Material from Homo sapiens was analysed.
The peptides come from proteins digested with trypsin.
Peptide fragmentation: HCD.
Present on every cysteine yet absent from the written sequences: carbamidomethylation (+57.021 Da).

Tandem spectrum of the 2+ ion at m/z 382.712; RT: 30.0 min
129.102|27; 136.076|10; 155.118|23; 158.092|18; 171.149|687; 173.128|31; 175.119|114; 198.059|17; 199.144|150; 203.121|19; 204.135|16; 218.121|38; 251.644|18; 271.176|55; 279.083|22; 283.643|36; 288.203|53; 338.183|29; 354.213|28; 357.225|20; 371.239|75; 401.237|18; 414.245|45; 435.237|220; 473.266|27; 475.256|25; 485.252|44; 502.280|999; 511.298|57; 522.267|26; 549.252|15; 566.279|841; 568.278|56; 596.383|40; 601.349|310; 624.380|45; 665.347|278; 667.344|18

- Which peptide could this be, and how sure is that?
  VVMM[+15.9949]IR [98%]

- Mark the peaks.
  502.280 (y4-64); 566.279 (y4); 171.149 (a2); 601.349 (y5-64); 665.347 (y5); 435.237 (y3); 199.144 (b2); 175.119 (y1); 371.239 (y3-64); 271.176 (y2-17); 288.203 (y2); 283.643 (y4(2+)); 279.083 (internal-MM[+15.9949]); 251.644 (y4-64(2+)); 158.092 (y1-17); 549.252 (y4-17)

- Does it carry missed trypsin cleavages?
  Zero.

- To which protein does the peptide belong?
  Angiopoietin-related protein 2 (ANGPTL2, Q9UKU9), residues 481 to 486.